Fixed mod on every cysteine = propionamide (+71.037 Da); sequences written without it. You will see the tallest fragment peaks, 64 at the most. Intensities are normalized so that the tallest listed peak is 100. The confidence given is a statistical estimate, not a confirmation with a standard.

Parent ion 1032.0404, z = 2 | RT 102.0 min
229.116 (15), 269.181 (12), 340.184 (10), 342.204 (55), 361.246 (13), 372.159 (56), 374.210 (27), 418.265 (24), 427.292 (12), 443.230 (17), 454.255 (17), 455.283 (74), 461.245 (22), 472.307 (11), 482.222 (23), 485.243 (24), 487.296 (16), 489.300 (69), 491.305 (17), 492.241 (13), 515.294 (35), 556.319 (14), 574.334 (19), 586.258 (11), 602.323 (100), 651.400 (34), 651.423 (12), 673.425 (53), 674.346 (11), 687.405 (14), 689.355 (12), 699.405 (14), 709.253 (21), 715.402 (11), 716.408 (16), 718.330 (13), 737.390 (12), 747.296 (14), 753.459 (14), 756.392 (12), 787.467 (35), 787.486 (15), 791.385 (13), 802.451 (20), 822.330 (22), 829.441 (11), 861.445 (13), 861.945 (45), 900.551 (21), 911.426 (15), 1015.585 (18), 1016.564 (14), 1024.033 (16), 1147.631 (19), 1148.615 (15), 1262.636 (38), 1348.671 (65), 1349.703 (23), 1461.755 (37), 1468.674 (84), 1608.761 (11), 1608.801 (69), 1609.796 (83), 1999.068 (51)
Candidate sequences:
  DILLM[Oxidation]LSDMDINAIAGTLK (confident)
Chemical formula: C89H155N21O30S2 | Mass error: -1.3 ppm | Bonds covered: 13 of 18 | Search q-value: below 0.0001 | Observed mass: 2062.066 Da
Peak labels: y3 = 361.246; y4 = 418.265; y5 = 489.300; y7 = 673.425; y8 = 787.467; y9 = 900.551; y10 = 1015.585; y13 = 1348.671; y14 = 1461.755; y15 = 1608.801; y16 2+ = 861.445; b2 = 229.116; b3 = 342.204; b4 = 455.283; b5 = 602.323; b6 = 715.402; b7 = 802.451; y16-CH4SO 2+ = 829.441; a4 = 427.292; LLM[Oxidation] internal = 374.210; LM[Oxidation]LS internal = 461.245; ILLM[Oxidation] internal = 487.296; y15 M+1 = 1609.796

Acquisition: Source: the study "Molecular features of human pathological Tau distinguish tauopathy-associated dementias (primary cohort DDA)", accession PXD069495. The origin of the sample is Homo sapiens. Recorded for this sample: material: cerebral cortex; clinical group: chronic traumatic encephalopathy; extract: sarkosyl-insoluble fraction. The proteins were cleaved with trypsin. Data were collected on timsTOF Pro.